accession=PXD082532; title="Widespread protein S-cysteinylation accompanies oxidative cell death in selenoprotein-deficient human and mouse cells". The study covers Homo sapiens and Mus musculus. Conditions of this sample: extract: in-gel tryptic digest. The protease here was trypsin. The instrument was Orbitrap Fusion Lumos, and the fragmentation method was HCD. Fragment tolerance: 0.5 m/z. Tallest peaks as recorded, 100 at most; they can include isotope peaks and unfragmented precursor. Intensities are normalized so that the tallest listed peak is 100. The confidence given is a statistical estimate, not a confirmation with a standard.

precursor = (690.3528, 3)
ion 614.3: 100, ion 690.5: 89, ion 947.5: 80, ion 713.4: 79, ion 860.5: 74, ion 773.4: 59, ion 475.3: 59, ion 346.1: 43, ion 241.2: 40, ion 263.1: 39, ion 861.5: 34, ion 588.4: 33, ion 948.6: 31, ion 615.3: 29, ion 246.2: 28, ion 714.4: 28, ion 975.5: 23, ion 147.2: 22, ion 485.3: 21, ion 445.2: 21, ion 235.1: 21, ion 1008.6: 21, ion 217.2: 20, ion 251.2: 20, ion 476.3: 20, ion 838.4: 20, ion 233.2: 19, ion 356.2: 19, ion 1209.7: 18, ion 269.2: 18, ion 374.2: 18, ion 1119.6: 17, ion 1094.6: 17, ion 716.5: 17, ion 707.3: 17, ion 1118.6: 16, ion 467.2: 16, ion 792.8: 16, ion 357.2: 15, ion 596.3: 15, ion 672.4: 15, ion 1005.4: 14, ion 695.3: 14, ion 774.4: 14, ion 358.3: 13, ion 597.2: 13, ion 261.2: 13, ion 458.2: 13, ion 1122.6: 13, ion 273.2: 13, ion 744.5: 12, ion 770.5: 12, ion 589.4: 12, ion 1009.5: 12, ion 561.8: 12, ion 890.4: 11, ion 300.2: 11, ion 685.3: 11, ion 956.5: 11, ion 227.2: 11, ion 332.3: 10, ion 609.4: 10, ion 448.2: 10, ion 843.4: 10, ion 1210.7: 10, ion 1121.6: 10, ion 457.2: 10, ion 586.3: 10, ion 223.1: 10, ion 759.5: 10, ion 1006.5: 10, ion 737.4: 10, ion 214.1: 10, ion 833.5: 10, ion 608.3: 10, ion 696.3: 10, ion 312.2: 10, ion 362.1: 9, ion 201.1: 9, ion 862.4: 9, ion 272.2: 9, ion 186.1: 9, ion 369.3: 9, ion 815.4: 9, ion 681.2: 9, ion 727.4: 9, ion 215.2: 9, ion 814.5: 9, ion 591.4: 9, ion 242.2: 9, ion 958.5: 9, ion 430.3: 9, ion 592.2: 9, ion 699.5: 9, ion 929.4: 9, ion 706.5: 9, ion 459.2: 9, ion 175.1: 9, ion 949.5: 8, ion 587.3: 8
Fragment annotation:
147.2  y1 +K
246.2  y2 +V
374.2  y3 +Q
475.3  y4 +T
588.4  y5 +I
716.5  y6 +Q
773.4  y7 +G
947.5  y9 +SS
1094.6  y10 +F
792.8  y14^2+
269.2  b2 +(+42.01)-LL
356.2  b3 +S
485.3  b4 +E
614.3  b5 +E
713.4  b6 +V
975.5  b8 +FD
1122.6  b9 +F
561.8  b9^2+
699.5  y6-NH3
251.2  b2-H2O
467.2  b4-H2O
695.3  b6-H2O
241.2  a2
586.3  a5
843.4  y8-NH3 or b7-NH3
860.5  y8 or b7
1209.7  y11 or b10
476.3  y4 iso1
589.4  y5 iso1
615.3  b5 iso1
714.4  b6 iso1
774.4  y7 iso1
948.6  y9 iso1
Likeliest peptide: (+42.01)-LLSEEVFDFSSGQITQVK (confidence 0.60); anything else (confidence 0.40)
Precursor neutral mass: 2068.037 Da